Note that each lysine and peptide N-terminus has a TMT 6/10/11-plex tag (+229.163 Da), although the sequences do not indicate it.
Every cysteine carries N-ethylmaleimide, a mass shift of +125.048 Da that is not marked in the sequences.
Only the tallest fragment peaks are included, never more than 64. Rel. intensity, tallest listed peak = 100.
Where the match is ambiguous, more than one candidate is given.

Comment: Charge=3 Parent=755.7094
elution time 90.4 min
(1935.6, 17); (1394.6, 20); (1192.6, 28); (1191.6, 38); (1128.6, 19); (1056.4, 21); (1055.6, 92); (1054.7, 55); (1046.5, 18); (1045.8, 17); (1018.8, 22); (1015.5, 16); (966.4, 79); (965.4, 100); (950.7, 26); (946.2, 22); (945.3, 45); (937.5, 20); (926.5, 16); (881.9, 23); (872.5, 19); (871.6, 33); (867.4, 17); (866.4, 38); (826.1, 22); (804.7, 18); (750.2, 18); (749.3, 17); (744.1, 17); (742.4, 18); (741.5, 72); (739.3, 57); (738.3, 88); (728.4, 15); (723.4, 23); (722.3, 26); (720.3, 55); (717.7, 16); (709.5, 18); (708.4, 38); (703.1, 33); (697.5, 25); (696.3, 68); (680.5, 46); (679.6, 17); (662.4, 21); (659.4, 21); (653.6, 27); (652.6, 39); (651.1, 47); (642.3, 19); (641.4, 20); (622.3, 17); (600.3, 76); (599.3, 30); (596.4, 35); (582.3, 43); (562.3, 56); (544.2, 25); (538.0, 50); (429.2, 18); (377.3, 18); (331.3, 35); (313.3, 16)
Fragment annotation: 331.3 = y2, 538.0 = y9²⁺, 651.1 = y11²⁺, 562.3 = y14³⁺, 871.6 = y15²⁺, 945.3 = y16²⁺, 377.3 = b1, 866.4 = b5, 965.4 = b6, 1191.6 = b8, 596.4 = b8²⁺, 804.7 = b12²⁺, 313.3 = y2-H2O, 429.2 = y3-NH3, 544.2 = y4-NH3, 641.4 = y5-NH3, 926.5 = y8-NH3, 937.5 = a6, 867.4 = b5 isotope, 966.4 = b6 isotope, 1192.6 = b8 isotope
Candidates: {"FFGGCVPEMALTPDDRR": "99%"}
Calculated mass: 2264.0921 Da; Precursor mass error: +6.3 ppm; Bonds covered: 8 of 16; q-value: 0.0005; Source protein: Methionine--tRNA ligase, cytoplasmic (Mars1, Q68FL6); Protein positions: 666-682; Organism: Mus musculus; Order taken from the database: G4-C5, P7-E8, M9-T12, P13-D15

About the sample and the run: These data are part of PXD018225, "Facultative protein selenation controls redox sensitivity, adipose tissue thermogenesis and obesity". Sample species: Mus musculus. Protein cleavage by trypsin. Spectra from LTQ Orbitrap Velos, fragmentation method CID. Fragment masses are of low resolution, good to about 0.5 m/z.